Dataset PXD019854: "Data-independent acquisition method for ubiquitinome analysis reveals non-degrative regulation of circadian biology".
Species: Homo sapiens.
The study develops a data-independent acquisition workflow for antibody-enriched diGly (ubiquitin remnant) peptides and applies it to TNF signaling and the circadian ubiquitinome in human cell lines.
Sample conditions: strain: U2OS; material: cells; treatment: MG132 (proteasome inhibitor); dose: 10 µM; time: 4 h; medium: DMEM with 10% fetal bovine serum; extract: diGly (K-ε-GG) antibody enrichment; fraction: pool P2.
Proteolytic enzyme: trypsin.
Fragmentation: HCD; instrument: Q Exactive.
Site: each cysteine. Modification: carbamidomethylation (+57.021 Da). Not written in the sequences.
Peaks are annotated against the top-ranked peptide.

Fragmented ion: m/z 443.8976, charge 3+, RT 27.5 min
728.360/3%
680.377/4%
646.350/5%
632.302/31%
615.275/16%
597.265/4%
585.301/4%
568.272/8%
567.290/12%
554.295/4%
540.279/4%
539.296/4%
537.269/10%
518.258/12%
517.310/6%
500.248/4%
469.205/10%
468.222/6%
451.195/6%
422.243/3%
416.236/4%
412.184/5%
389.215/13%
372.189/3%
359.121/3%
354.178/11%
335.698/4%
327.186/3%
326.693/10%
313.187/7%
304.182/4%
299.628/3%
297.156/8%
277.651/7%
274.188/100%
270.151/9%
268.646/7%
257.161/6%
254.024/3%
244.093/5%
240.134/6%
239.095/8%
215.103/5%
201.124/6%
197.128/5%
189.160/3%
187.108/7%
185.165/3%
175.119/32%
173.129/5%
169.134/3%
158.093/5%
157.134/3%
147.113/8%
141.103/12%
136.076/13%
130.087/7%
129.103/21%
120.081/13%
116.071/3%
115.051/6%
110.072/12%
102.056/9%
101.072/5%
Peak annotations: 101.07 a1, 102.06 immonium E, 158.09 y1-NH3, 175.12 y1, 187.11 DV-CO internal, 215.10 DV internal, 244.09 NE internal, 257.16 y2-NH3, 274.19 y2, 354.18 b2-NH3, 359.12 NED internal, 372.19 y3-NH3, 389.22 y3, 468.22 b3-H2O, 469.21 b3-NH3, 500.25 y4-H2O, 518.26 y4, 567.29 b4-H2O, 568.27 b4-NH3, 585.30 b4, 615.28 y5-NH3, 632.30 y5, 680.38 b5-H2O, 728.36 y6-NH3
Interpretation: QK(gg)DVLNEDVR, confident, 99%
Molecular formula: C54H92N18O21
Calculated mass: 1328.6684 Da
Precursor mass error: +1.9 ppm
Intensity explained: 55%
Bond coverage: 6 of 9
Protein: Rho-associated protein kinase 2 (ROCK2, O75116)
Residues whose order the peaks leave open: Q1-V4